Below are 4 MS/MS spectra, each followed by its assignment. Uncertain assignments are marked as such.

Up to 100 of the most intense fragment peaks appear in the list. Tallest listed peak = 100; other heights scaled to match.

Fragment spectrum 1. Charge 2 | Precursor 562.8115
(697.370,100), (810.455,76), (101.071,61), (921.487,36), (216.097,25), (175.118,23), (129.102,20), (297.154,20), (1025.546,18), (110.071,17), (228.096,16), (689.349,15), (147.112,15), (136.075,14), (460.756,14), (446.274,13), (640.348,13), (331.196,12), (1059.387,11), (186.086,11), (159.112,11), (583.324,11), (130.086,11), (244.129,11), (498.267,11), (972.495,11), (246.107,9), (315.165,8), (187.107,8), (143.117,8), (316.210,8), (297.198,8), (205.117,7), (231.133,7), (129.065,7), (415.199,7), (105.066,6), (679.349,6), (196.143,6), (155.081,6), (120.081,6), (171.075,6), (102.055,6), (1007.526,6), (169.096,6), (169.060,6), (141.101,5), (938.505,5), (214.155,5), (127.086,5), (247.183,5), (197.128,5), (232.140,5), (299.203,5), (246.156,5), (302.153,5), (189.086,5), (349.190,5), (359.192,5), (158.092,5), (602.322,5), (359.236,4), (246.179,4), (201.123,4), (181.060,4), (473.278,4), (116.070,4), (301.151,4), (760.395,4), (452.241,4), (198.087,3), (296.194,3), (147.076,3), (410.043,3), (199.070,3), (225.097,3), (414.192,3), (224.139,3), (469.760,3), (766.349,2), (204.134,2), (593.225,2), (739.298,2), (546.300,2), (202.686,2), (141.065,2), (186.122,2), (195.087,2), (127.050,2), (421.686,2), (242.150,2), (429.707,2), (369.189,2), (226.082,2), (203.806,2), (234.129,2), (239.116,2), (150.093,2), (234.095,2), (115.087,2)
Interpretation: unassigned
Precursor neutral mass: 1123.608 Da

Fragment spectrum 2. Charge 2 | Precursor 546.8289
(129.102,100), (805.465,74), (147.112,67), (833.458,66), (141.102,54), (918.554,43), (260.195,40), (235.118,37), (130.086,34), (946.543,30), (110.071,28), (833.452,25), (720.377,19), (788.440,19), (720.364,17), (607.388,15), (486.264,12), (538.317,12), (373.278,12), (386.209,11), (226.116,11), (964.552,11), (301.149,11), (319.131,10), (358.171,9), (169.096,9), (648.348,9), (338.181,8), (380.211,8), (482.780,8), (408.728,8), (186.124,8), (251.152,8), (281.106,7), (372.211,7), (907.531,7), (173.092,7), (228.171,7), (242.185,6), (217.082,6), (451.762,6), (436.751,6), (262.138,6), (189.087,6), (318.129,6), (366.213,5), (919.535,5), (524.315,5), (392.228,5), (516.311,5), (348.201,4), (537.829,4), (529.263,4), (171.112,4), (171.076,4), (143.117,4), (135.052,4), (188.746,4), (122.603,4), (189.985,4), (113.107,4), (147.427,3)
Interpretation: KGDK[Carbamidomethyl]PHLLK
Certainty: 70%
Precursor neutral mass: 1091.643 Da
Labelled peaks: y1 147.112, y2 260.195, y3 373.278, y5 607.388, y7 907.531, y8 964.552, y8++ 482.780, b2 186.124, b3 301.149, b4 486.264, b6 720.377, b7 833.458, b8 946.543, y1-H2O 129.102, y1-NH3 130.086, y2-H2O 242.185, b2-NH3 169.096, a7 805.465, prec-NH3++ 538.317, int(PH) 235.118, int(PHL) 348.201, int(GDK[Carbamidomethyl]) 358.171, Imm-H 110.071

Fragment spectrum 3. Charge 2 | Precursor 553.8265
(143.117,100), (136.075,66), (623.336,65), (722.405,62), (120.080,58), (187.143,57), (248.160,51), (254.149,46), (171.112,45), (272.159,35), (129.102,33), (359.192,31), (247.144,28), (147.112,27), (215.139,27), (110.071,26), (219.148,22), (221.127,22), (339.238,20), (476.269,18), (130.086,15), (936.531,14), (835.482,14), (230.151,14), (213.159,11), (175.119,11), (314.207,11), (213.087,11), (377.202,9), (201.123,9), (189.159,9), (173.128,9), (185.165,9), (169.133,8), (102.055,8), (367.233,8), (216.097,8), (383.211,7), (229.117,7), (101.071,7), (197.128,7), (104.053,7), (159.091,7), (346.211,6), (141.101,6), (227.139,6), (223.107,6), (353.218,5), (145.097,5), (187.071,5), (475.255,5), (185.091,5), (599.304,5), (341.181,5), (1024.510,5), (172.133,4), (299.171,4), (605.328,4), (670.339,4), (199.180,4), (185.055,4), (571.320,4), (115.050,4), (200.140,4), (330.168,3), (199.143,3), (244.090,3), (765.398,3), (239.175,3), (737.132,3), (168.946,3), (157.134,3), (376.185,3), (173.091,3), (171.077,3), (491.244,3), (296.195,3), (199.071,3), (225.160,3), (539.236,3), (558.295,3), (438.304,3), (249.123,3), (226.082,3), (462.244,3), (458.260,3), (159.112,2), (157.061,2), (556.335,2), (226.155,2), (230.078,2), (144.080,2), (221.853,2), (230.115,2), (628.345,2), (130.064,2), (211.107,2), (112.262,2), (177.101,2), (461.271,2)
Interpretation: GLTLVFVETK
Certainty: 99%
Precursor error: +0.1 ppm | Bonds covered: 8 of 9 | Precursor neutral mass: 1105.638 Da | Residues the ladder does not order: G1-L2
Labelled peaks: y1 147.112, y2 248.160, y3 377.202, y4 476.269, y5 623.336, y6 722.405, y7 835.482, y8 936.531, b2 171.112, b3 272.159, y1-H2O 129.102, y1-NH3 130.086, y2-H2O 230.151, y3-H2O 359.192, y4-H2O 458.260, y5-H2O 605.328, b3-H2O 254.149, b4-H2O 367.233, a2 143.117, int(LV-CO) 185.165, int(LT-CO) 187.143, int(LT-H2O) 197.128, int(VE-CO) 201.123, int(VE-H2O) 211.107, int(LV) 213.159, int(LT) 215.139, int(VF-CO) 219.148, int(VE) 229.117, int(VF) 247.144, int(TLV-H2O) 296.195, int(TLV) 314.207, int(VFV) 346.211, int(FVE) 376.185, int(TLVF) 461.271, int(VFVE) 475.255, Imm-E 102.055, Imm-F 120.080

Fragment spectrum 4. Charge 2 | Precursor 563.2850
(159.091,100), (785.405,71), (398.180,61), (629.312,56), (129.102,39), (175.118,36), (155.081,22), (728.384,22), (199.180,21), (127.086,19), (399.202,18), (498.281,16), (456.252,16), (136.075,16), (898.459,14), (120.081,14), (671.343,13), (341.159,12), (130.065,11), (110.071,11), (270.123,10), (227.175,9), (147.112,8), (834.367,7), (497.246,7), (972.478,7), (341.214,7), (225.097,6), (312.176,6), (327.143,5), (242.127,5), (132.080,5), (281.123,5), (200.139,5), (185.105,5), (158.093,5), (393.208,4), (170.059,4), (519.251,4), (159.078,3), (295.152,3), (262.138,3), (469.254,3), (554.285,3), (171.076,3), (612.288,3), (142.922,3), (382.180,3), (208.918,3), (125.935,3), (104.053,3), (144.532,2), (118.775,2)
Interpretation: [Delta:H(2)C(2)]-AGWGVMVSHR
Certainty: 90%
Precursor error: +0.5 ppm | Bonds covered: 7 of 9 | Precursor neutral mass: 1124.555 Da | Residues the ladder does not order: A1-G2, V7-S8
Labelled peaks: y1 175.118, y2 312.176, y4 498.281, y5 629.312, y6 728.384, y7 785.405, y7++ 393.208, b2 155.081, b3 341.159, b4 398.180, b5 497.246, y1-NH3 158.093, y2-NH3 295.152, y3-NH3 382.180, y5-NH3 612.288, a2 127.086, a5 469.254, int(SH) 225.097, Imm-M 104.053, Imm-H 110.071, Imm-W 159.091

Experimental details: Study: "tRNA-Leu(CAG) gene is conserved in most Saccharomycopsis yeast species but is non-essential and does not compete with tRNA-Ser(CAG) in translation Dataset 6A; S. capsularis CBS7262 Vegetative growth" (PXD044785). Species: Saccharomycopsis capsularis. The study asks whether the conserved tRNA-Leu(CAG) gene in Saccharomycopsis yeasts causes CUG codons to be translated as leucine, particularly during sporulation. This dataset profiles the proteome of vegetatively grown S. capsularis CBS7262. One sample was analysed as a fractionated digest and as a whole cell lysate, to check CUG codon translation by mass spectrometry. The digest was prepared with trypsin. Mass spectrometer used: Q Exactive. The software merged each recognised isotope cluster into one peak at charge 1.